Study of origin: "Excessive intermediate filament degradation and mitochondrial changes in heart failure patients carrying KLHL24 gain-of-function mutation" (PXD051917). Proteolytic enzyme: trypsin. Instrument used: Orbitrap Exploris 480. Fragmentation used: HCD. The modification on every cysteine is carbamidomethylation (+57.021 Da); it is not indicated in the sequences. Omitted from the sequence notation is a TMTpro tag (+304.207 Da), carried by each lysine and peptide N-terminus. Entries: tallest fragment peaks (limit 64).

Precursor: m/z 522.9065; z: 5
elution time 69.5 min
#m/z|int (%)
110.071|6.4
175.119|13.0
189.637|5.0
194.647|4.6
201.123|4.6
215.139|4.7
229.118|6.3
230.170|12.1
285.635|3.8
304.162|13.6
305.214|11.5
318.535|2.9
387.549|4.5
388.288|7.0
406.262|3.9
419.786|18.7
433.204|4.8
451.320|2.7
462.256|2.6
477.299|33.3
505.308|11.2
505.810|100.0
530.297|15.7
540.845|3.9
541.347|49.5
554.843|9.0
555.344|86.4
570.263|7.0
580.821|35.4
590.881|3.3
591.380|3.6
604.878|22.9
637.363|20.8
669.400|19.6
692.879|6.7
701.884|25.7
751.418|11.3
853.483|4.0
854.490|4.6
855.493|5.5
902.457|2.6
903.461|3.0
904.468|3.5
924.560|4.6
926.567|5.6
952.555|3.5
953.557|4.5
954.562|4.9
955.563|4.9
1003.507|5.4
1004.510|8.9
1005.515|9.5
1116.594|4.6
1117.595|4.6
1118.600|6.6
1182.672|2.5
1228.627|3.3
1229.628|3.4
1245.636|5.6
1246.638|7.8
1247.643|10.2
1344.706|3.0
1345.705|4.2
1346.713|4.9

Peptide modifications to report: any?
Modifications to report: none.

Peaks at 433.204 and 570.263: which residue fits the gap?
The match is histidine (H): gap 137.059, residue mass 137.059.

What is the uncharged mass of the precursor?
Result 2609.496 Da; calc: (m/z − 1.00728) × 5.

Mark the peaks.
175.119 y1 +R
304.162 y2 +E
433.204 y3 +E
570.263 y4 +H
285.635 y4++
530.297 y6++ +GK
580.821 y7++ +T
387.549 y7+++
637.363 y8++ +I
701.884 y9++ +E
751.418 y10++ +V
406.262 b1 +T
419.786 b2++ +K
477.299 b3++ +D
505.810 b4++ +G
555.344 b5++ +V
604.878 b6++ +V
669.400 b7++ +E
692.879 y9-H2O++
201.123 internal VE-CO
215.139 internal IT
229.118 internal VE
591.380 internal TGK
110.071 imm H
305.214 cleaved tag

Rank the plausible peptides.
TKDGVVEITGKHEER (confidence 99%)

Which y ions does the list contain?
y1, y2, y3, y4, y6, y7, y8, y9 and y10.

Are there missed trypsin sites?
2 found, after K2 and K11.

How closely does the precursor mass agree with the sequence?
The expected m/z is 522.9064, making the error +0.1 ppm.

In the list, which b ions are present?
b1, b2, b3, b4, b5, b6 and b7.